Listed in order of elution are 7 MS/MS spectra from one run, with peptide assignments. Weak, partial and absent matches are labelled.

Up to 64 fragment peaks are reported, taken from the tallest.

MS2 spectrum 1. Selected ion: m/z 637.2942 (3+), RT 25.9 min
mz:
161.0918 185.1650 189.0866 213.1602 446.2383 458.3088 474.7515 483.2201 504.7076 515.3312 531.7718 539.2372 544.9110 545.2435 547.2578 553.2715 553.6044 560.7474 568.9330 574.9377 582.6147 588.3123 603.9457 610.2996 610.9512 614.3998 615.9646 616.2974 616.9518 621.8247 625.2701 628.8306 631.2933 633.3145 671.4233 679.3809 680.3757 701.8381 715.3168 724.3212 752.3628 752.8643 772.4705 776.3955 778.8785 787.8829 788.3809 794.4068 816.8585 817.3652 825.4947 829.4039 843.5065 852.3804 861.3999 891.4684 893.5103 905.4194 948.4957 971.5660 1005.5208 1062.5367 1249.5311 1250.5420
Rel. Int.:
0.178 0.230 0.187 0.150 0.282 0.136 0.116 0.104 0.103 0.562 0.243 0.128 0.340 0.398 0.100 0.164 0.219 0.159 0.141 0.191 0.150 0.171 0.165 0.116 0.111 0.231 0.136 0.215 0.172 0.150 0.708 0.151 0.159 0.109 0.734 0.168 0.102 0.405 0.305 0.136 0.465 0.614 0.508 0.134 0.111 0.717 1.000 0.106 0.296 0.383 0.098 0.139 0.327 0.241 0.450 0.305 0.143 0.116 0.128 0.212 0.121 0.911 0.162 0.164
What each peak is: 679.38 [y(5)+] | 893.51 [y(7)+] | 621.82 [y(10)++] | 701.84 [y(11)++] | 752.36 [y(12)++] | 787.88 [y(13)++] | 861.40 [y(14)++] | 189.09 [b(2)+] | 1005.52 [y(8)-NH3+] | 778.88 [y(13)-H2O++] | 829.40 [y(14)-CH4SO++] | 161.09 [a(2)+] | 615.96 [parent-CH4SO+++] | 631.29 [parent-H2O+++] | 616.30 [parent-CH4SO+++ iso1] | 752.86 [y(12)++ iso1] | 788.38 [y(13)++ iso1]
Match: TSM[+15.9949]ATC[+57.0215]GYETIKEFQK (prob. 0.90)
Modifications: oxidation on M3 and carbamidomethylation on C6; Chemical formula: C81H128N20O29S2; Mass error: +0.5 ppm; Matched intensity: 32%; Bond coverage: 7 of 15; Source protein: Putative oxidoreductase (FEAC_05060, A0A0D8FWX2); Precursor neutral mass: 1908.861 Da; Order not fixed by the main ion series: T1-S2, G7-E9, T10-I11, K12-K16

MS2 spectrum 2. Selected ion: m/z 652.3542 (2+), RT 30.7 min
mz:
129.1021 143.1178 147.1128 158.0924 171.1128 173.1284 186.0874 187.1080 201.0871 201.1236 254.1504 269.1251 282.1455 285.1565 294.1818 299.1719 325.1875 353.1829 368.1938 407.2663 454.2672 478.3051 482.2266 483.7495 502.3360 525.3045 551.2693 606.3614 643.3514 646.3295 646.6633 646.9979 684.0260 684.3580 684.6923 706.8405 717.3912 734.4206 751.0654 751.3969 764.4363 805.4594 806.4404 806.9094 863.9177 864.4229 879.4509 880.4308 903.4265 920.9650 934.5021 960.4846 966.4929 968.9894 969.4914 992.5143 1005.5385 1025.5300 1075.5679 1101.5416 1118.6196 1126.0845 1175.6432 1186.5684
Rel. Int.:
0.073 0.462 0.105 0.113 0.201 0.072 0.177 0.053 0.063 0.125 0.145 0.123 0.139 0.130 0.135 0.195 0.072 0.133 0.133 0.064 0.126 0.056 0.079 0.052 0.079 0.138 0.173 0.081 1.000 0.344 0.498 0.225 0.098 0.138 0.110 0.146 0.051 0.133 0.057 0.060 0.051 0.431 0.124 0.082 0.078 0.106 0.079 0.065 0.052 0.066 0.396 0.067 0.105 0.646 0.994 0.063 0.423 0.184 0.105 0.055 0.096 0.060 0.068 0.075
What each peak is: 147.11 [y(1)+] | 294.18 [y(2)+] | 407.27 [y(3)+] | 478.31 [y(4)+] | 606.36 [y(5)+] | 734.42 [y(6)+] | 805.46 [y(7)+] | 934.50 [y(8)+] | 1005.54 [y(9)+] | 1118.62 [y(10)+] | 1175.64 [y(11)+] | 186.09 [b(2)+] | 299.17 [b(3)+] | 129.10 [y(1)-H2O+] | 717.39 [y(6)-NH3+] | 282.15 [b(3)-NH3+] | 353.18 [b(4)-NH3+] | 482.23 [b(5)-NH3+] | 992.51 [b(10)-H2O+] | 158.09 [a(2)+] | 643.35 [parent-H2O++]
Match: QGLAEAQQALFK (prob. 0.99)
Modifications: none; Chemical formula: C58H94N16O18; Mass error: +0.5 ppm; Matched intensity: 37%; Bond coverage: 11 of 11; Source protein: Membrane protein insertase YidC (yidC, A0A0D8FU09); Precursor neutral mass: 1302.694 Da; Order not fixed by the main ion series: none
Apparently also in the isolation window: AVNATVLPLDKAPEGYSDFDKGVAK, charge 4, m/z 652.09; its peaks: 171.11 [b(2)+] | 285.16 [b(3)+] | 502.34 [y(5)+] | 764.44 [y(7)+] | 966.49 [y(9)+] | 1186.57 [y(11)+]

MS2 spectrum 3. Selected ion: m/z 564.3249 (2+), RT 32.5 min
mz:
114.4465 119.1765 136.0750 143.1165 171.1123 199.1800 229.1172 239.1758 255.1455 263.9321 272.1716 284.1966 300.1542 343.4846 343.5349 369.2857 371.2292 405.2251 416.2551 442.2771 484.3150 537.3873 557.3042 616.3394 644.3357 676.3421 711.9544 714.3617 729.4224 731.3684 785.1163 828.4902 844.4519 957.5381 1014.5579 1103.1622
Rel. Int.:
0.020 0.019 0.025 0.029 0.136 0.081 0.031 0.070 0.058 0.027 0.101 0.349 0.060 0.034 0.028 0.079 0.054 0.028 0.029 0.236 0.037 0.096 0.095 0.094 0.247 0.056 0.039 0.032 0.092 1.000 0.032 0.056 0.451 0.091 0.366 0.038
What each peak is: 272.17 [y(2)+] | 442.28 [y(4)+] | 557.30 [y(5)+] | 644.34 [y(6)+] | 731.37 [y(7)+] | 844.45 [y(8)+] | 957.54 [y(9)+] | 1014.56 [y(10)+] | 171.11 [b(2)+] | 284.20 [b(3)+] | 484.32 [b(5)+] | 255.15 [y(2)-NH3+] | 143.12 [a(2)+] | 371.23 [internal-GLLS]
Match: IGLLSSDGLPR (prob. 0.99)
Modifications: none; Chemical formula: C49H86N14O16; Mass error: +0.6 ppm; Matched intensity: 75%; Bond coverage: 8 of 10; Source protein: D-arabitol-phosphate dehydrogenase (FEAC_14390, A0A0D8FX06); Precursor neutral mass: 1126.635 Da; Order not fixed by the main ion series: G8-L9, P10-R11

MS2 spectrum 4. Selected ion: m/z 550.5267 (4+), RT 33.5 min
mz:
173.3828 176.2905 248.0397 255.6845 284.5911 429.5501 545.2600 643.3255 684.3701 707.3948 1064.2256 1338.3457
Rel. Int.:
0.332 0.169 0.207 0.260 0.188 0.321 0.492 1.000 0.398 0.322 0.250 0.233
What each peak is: 545.26 [y(8)++] | 643.33 [y(10)++] | 684.37 [b(6)+]
Match: LRDLGETEPVC[+57.0215]FIDEIHR (prob. 0.60)
Precursor neutral mass: 2198.078 Da

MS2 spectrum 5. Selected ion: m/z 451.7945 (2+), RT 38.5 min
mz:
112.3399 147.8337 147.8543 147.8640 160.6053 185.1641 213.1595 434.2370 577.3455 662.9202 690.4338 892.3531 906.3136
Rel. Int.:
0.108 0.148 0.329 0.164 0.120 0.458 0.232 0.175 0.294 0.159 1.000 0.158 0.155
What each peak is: 577.35 [y(5)+] | 690.43 [y(6)+] | 213.16 [b(2)+] | 185.16 [a(2)+]
Match: LVLALFAR (prob. 0.90)
Modifications: none; Chemical formula: C44H75N11O9; Mass error: -0.5 ppm; Matched intensity: 57%; Bond coverage: 2 of 7; Source protein: NADH-quinone oxidoreductase subunit N (nuoN, A0A0D8FXH9); Precursor neutral mass: 901.574 Da; Order not fixed by the main ion series: L1-V2, A4-R8

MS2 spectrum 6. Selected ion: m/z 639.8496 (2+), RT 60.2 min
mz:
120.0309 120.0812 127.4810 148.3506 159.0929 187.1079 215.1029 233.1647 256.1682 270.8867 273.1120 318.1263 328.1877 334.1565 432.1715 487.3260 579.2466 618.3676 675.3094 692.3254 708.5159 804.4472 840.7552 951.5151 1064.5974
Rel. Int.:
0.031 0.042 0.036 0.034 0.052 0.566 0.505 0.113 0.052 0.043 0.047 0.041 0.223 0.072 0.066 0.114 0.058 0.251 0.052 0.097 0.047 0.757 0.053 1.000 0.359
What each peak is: 487.33 [y(4)+] | 618.37 [y(5)+] | 804.45 [y(6)+] | 951.52 [y(7)+] | 1064.60 [y(8)+] | 215.10 [b(2)+] | 328.19 [b(3)+] | 187.11 [a(2)+] | 318.13 [internal-WM] | 334.16 [internal-FW] | 432.17 [internal-WMN] | 120.08 [immonium F] | 159.09 [immonium W]
Match: DVIFWMNLLK (prob. 0.99)
Modifications: none; Chemical formula: C62H95N13O14S; Mass error: +0.3 ppm; Matched intensity: 86%; Bond coverage: 5 of 9; Precursor neutral mass: 1277.685 Da; Order not fixed by the main ion series: D1-V2, N7-K10

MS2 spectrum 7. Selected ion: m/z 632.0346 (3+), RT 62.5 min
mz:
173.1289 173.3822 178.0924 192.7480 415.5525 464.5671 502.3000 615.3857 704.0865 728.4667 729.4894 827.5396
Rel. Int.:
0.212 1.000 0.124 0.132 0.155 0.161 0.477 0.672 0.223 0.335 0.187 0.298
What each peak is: 502.30 [y(4)+] | 615.39 [y(5)+] | 728.47 [y(6)+] | 827.54 [y(7)+] | 173.13 [a(2)+]
Match: SLEDLIAPEVVLLVLDR (prob. 0.90)
Modifications: none; Chemical formula: C86H148N20O27; Mass error: -0.2 ppm; Matched intensity: 50%; Bond coverage: 4 of 16; Source protein: 23S rRNA (Guanosine-2'-O-)-methyltransferase RlmB (rlmB, A0A0D8FVL4); Precursor neutral mass: 1893.082 Da; Order not fixed by the main ion series: S1-V10, V14-R17

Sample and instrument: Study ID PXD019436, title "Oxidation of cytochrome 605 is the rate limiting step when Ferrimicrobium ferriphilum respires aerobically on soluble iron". The sample analysed here came from Ferrimicrobium acidiphilum DSM 19497. The sample: strain: DSM 19497; material: cells. Proteins were proteolysed with trypsin. Which instrument and fragmentation? Orbitrap Fusion and HCD.